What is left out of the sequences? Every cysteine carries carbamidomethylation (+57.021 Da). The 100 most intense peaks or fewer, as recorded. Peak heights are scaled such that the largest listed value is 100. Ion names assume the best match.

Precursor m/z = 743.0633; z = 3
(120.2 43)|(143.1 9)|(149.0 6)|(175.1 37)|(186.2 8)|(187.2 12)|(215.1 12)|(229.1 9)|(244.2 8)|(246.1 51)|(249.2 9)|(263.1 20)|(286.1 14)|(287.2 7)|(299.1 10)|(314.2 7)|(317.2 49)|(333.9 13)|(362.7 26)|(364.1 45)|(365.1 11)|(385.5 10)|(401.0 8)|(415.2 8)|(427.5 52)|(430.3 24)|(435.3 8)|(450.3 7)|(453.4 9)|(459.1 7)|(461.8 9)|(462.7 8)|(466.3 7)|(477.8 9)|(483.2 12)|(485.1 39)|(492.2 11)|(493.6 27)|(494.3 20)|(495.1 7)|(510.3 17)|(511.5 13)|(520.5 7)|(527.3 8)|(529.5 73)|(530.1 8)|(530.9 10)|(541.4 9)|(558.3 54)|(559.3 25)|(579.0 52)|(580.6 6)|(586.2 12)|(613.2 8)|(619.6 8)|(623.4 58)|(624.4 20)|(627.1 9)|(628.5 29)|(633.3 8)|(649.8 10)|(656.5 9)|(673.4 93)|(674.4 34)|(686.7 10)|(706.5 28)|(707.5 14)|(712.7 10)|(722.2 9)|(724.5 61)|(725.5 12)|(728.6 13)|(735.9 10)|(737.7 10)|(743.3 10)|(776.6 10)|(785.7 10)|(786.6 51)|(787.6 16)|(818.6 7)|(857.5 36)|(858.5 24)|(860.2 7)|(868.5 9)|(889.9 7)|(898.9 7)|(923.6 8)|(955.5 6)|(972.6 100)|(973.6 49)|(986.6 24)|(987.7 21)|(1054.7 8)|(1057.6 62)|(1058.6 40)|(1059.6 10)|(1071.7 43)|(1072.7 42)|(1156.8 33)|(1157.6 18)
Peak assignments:
175.1: y1
246.1: y2
317.2: y3
430.3: y4
558.3: y5
673.4: y6
786.6: y7
857.5: y8
972.6: y9
1071.7: y10
586.2: y11++
510.3: b5
623.4: b6
724.5: b7
362.7: b7++
986.6: b9
1057.6: b10
529.5: b10++
1156.8: b11
579.0: b11++
628.5: b12++
541.4: y5-NH3
955.5: y9-NH3
1054.7: y10-NH3
706.5: b7-H2O
520.5: b10-H2O++
619.6: b12-H2O++
712.7: b14-H2O++
120.2: immonium F
559.3: y5 13C
624.4: b6 13C
674.4: y6 13C
707.5: b7-H2O 13C
725.5: b7 13C
787.6: y7 13C
858.5: y8 13C
973.6: y9 13C
1058.6: b10 13C
1157.6: b11 13C
Candidate peptides:
- HASTLLTFDAVVDALDQIAAR, probability 0.99
Mods: none | Theoretical neutral mass: 2226.1644 Da | Precursor mass error: +1.6 ppm | Cleavages seen: 15 of 20 | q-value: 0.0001 | Order not shown by the fragments: H1-L5, F8-D9

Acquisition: Sampled organism(s): Methylorubrum extorquens PA1. The sample: strain: PA1; material: bacterial cells. Proteins were subjected to digestion with trypsin. Mass spectrometer: Orbitrap Fusion. Fragmentation method: HCD. Fragments were measured at unit resolution, so match them within 0.5 m/z.